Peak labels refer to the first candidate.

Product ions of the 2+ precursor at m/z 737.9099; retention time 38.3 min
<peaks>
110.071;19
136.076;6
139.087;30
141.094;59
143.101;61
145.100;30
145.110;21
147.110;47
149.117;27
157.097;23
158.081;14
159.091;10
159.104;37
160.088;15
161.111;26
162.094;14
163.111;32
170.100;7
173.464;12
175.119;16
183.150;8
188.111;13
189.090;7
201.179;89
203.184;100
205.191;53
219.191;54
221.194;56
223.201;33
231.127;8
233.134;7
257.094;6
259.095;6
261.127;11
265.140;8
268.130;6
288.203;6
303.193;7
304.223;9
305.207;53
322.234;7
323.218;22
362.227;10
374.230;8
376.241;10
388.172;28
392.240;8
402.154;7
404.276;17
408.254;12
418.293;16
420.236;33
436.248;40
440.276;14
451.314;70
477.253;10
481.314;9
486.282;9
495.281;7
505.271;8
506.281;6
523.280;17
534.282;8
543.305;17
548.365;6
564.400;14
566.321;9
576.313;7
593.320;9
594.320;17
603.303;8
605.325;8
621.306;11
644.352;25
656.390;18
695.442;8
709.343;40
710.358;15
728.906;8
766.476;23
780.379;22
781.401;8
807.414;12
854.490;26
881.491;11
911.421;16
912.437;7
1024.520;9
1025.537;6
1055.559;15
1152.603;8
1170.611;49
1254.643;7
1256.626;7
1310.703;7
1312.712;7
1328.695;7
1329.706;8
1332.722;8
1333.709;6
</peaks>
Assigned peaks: {"y1": 451.31, "y2": 564.40, "y3": 695.44, "y4": 766.48, "y5": 881.49, "b1": 436.25, "b2": 523.28, "b3": 594.32, "b4": 709.34, "b5": 780.38, "b6": 911.42, "b7": 1024.52, "b2-18": 505.27, "b3-18": 576.31, "a1": 408.25, "a2": 495.28, "a3": 566.32, "prec-18^2": 728.91}
Hits:
  [+304.2054]-MSADAMLK[+304.2054], very high, 99%
Formula: C49[13C]14H111N15[15N]2O18S2 | Calculated mass: 1473.8145 Da | Explained intensity: 18% | Cleavages seen: 7 of 7 | Precursor neutral mass: 1473.805 Da | Residues the ladder does not order: none

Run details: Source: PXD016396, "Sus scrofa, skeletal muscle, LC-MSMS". The sample material stems from Sus scrofa domesticus. Sample details: run type: fraction series; strain: Duroc x Landrace x Large White crossbred; material: longissimus dorsi skeletal muscle; multiplexed diets: control (1.31% lysine), lysine deficiency (0.83% lysine), lysine rescue, pooled reference; fraction: 12. The digest was prepared with trypsin. MS2 spectra: HCD, acquired on Orbitrap Fusion.